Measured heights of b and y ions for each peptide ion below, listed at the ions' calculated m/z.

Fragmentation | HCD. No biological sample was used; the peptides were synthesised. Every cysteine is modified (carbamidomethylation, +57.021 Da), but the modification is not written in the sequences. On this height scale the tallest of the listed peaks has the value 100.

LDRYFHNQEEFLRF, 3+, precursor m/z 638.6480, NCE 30
166.086 7 y1+
229.118 7 b2+
322.187 15 y2+
356.195 4 y5++
385.219 11 b3+
416.709 80 b6++
435.271 20 y3+
473.730 100 b7++
537.759 67 b8++
541.767 7 y8++
548.283 13 b4+
582.340 41 y4+
602.281 41 b9++
610.296 33 y9++
666.802 26 b10++
683.831 7 y10++
695.351 50 b5+
711.382 63 y5+
740.336 9 b11++
832.410 57 b6+
840.425 74 y6+
843.413 4 y12++
900.926 11 y13++
946.453 11 b7+
968.484 37 y7+
1082.526 35 y8+

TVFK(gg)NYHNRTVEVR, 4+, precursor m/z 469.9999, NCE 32
175.119 9 y1+
201.123 14 b2+
274.187 28 y2+
380.227 3 y6++
403.230 2 y3+
429.890 2 y10+++
437.249 15 y7++
492.257 4 b11+++
505.778 18 y8++
510.603 8 y11+++
535.271 6 b12+++
559.625 43 y12+++
587.310 23 y9++
592.648 3 y13+++
603.346 5 y5+
637.823 2 b9++
644.331 100 y10++
737.881 5 b11++
765.400 27 y11++
838.934 6 y12++

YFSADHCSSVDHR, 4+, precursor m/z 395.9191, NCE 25
156.593 9 y2++
175.119 13 y1+
214.106 8 y3++
263.640 7 y4++
307.156 3 y5++
311.139 9 b2+
312.178 100 y2+
333.147 8 y8+++
350.672 2 y6++
371.489 8 y9+++
395.168 13 y10+++
424.179 70 y11+++
427.205 43 y3+
430.688 7 y7++
473.202 22 y12+++
499.217 23 y8++
526.273 15 y4+
556.731 27 y9++
584.235 2 b5+
592.249 45 y10++
613.305 11 y5+
635.765 68 y11++
700.337 12 y6+
860.368 11 y7+

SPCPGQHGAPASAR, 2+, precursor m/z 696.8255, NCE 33
175.119 8 y1+
185.092 10 b2+
246.156 2 y2+
333.188 3 y3+
345.123 18 b3+
383.701 6 y8++
404.225 1 y4+
476.241 8 y10++
499.197 2 b5+
501.278 27 y5+
524.768 100 y11++
572.315 9 y6+
604.783 51 y12++
627.255 6 b6+
629.337 39 y7+
653.309 20 y13++
764.314 6 b7+
766.395 44 y8+
821.336 2 b8+
892.373 9 b9+
894.454 5 y9+
951.476 10 y10+
1048.528 73 y11+
1060.463 1 b11+
1208.559 17 y12+
1218.532 2 b13+

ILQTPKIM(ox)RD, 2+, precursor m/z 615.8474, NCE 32
134.045 10 y1+
227.175 37 b2+
355.234 33 b3+
388.210 25 y6++
437.181 8 y3+
438.734 19 y7++
456.282 17 b4+
502.763 33 y8++
549.329 8 b9++
559.305 44 y9++
775.413 100 y6+
876.461 37 y7+
1004.519 27 y8+
1117.603 9 y9+

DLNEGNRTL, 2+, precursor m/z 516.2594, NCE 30
132.102 4 y1+
229.118 6 b2+
233.150 6 y2+
343.161 11 b3+
389.251 5 y3+
450.712 1 b8++
472.204 6 b4+
503.294 8 y4+
560.315 100 y5+
689.358 86 y6+
799.369 4 b7+
900.417 2 b8+

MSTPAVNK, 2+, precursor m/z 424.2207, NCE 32
147.113 10 y1+
219.080 15 b2+
261.156 50 y2+
264.661 44 y5++
315.184 4 y6++
320.127 3 b3+
360.224 28 y3+
431.261 20 y4+
528.314 100 y5+
587.286 1 b6+
629.362 21 y6+
716.394 32 y7+

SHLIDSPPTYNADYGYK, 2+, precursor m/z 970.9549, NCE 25
147.113 3 y1+
225.098 75 b2+
310.176 3 y2+
338.182 100 b3+
367.198 11 y3+
451.266 39 b4+
530.261 21 y4+
566.293 48 b5+
644.796 4 y11++
645.288 7 y5+
653.325 62 b6+
716.325 4 y6+
750.378 6 b7+
816.370 2 b15++
830.368 7 y7+
858.909 2 y15++
927.439 5 y16++
993.431 4 y8+
1094.479 1 y9+
1111.542 4 b10+
1191.532 14 y10+
1225.585 2 b11+
1288.584 86 y11+
1296.622 2 b12+
1375.616 41 y12+
1411.649 10 b13+
1490.643 43 y13+
1574.712 5 b14+
1603.728 31 y14+
1631.734 2 b15+
1716.812 18 y15+
1794.797 2 b16+

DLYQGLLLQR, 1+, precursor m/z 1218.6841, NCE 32
175.119 44 y1+
229.118 4 b2+
303.178 6 y2+
392.182 8 b3+
416.262 7 y3+
520.240 4 b4+
529.346 8 y4+
577.262 31 b5+
642.430 3 y5+
690.346 37 b6+
699.451 7 y6+
803.430 25 b7+
827.510 5 y7+
916.514 7 b8+
990.573 4 y8+
1103.657 100 y9+

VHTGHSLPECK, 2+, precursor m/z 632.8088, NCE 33
147.113 15 y1+
237.135 100 b2+
307.143 52 y2+
338.182 15 b3+
435.711 10 y7++
514.745 12 y9++
532.263 13 b5+
533.239 73 y4+
583.275 40 y10++
619.295 9 b6+
646.323 9 y5+
732.379 16 b7+
733.355 22 y6+
927.435 23 y8+
958.474 12 b9+
1028.483 66 y9+